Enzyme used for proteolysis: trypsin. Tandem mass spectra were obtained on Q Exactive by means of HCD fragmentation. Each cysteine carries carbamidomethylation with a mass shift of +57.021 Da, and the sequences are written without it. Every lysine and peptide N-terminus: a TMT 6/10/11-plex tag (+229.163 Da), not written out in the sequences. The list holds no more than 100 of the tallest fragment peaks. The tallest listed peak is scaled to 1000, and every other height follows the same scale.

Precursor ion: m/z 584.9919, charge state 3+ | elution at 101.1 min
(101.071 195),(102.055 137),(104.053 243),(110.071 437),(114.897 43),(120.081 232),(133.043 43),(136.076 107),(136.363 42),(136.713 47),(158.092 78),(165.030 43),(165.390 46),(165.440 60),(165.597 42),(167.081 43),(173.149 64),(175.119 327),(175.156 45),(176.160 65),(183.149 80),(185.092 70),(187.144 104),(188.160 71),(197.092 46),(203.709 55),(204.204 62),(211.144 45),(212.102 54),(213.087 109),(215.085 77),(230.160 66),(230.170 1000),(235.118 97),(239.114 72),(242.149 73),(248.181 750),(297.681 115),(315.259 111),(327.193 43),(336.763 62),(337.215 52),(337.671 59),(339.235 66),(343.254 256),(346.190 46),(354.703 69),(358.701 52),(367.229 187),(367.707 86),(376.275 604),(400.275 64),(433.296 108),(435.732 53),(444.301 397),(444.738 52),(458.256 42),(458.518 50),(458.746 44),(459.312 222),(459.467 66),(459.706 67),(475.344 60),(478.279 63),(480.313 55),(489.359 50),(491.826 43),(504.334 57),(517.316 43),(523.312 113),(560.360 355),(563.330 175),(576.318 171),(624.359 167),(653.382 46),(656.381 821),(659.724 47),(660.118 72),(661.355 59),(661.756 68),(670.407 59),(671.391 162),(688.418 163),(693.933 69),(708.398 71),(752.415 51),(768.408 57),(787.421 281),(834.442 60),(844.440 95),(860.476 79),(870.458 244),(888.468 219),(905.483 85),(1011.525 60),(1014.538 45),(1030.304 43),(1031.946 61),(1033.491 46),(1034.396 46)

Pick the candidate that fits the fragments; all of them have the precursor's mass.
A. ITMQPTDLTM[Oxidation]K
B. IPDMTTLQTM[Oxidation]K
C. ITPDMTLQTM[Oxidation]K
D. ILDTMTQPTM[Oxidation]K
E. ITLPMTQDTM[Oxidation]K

Candidate C.

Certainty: almost certain
Peaks accounted for: [(376.28, "y1 +K"), (523.31, "y2 +M[Oxidation]"), (624.36, "y3 +T"), (752.42, "y4 +Q"), (343.25, "b1 +I"), (444.30, "b2 +T"), (656.38, "b4 +PD"), (787.42, "b5 +M"), (888.47, "b6 +T"), (459.31, "y2-CH4SO"), (560.36, "y3-CH4SO"), (688.42, "y4-CH4SO"), (367.71, "y4-H2O++"), (870.46, "b6-H2O"), (315.26, "a1"), (860.48, "a6"), (101.07, "Q immonium"), (104.05, "M immonium"), (230.17, "tag ion")]